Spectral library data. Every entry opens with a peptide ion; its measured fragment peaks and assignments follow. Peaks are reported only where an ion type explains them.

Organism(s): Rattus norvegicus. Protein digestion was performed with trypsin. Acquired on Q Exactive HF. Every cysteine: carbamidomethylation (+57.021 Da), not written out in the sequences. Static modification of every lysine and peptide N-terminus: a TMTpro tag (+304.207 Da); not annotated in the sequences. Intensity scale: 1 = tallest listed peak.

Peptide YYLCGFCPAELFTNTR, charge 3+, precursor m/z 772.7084
120.081:0.545 immonium F
136.076:0.160 immonium Y
141.102:0.071 internal-PA-CO
169.097:0.092 internal-PA
175.119:0.113 y1
298.139:0.111 internal-PAE
305.214:0.084 cleaved tag
440.282:0.067 a1
468.278:0.201 b1
491.257:0.087 y4
631.341:0.515 b2
638.326:0.178 y5
744.426:0.387 b3
751.409:0.251 y6
880.451:0.183 y7
904.455:0.196 b4
951.490:0.174 y8
961.477:0.432 b5
1048.542:1.000 y9
1080.551:0.131 a6
1108.546:0.175 b6
1208.572:0.222 y10
P(correct): 99%